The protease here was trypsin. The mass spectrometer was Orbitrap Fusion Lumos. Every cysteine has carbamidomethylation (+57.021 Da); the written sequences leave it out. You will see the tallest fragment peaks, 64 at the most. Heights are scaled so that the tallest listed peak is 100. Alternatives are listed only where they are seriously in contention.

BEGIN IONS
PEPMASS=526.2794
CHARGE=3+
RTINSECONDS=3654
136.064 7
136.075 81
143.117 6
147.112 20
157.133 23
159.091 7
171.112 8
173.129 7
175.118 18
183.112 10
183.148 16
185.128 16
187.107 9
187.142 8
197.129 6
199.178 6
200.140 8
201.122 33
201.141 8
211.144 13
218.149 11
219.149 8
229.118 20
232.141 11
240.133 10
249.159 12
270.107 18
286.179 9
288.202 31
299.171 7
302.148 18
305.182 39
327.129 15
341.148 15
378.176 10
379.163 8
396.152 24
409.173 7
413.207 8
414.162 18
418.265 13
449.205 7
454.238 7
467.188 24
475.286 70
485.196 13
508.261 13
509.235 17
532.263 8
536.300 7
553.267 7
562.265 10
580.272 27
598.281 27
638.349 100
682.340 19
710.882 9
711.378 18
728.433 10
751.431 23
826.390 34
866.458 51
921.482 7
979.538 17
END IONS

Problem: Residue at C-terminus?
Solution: Lysine, i.e. K.

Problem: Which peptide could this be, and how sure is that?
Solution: SGPGDALLDLYGISAK (prob. 99%)

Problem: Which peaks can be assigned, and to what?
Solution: 638.35 -> y6; 136.08 -> imm(Y); 475.29 -> y5; 866.46 -> y8; 305.18 -> y3; 826.39 -> b9; 201.12 -> y2-NH3; 598.28 -> b7; 580.27 -> b7-H2O; 467.19 -> b6-H2O; 396.15 -> b5-H2O; 157.13 -> internal-AL-CO; 751.43 -> y7; 229.12 -> internal-LD; 147.11 -> y1; 270.11 -> internal-PGD; 414.16 -> b5; 979.54 -> y9; 185.13 -> internal-AL; 327.13 -> internal-GPGD; 485.20 -> b6; 418.27 -> y4; 218.15 -> y2; 200.14 -> y2-H2O; 171.11 -> internal-GI; 449.21 -> internal-DLYG; 143.12 -> internal-GI-CO

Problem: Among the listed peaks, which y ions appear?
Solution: y1, y2, y3, y4, y5, y6, y7, y8 and y9.